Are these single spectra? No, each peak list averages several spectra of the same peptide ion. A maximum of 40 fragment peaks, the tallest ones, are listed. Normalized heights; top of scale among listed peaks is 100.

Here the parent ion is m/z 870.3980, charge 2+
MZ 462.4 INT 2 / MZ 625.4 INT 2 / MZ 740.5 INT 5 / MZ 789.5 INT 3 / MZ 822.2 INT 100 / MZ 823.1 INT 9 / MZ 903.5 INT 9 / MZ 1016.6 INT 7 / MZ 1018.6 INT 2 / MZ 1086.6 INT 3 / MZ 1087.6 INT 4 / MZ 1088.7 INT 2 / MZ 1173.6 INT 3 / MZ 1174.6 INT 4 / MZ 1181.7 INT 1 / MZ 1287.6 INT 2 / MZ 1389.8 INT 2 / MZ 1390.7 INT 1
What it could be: {"AS(+79.97)ITNSAINYYDTVK": "70%", "ASIT(+79.97)NSAINYYDTVK": "15%"}
The site of the modification is ambiguous.
Interpreted peaks for the first candidate: {"462.4": "y4", "625.4": "y5", "740.5": "b8-H3PO4", "1086.6": "y9", "1087.6": "a10", "1173.6": "y10", "1287.6": "y11"}

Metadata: Source organism: Plasmodium falciparum. Fragmentation used: CID. The fragment scans are low resolution (about ±0.5 m/z).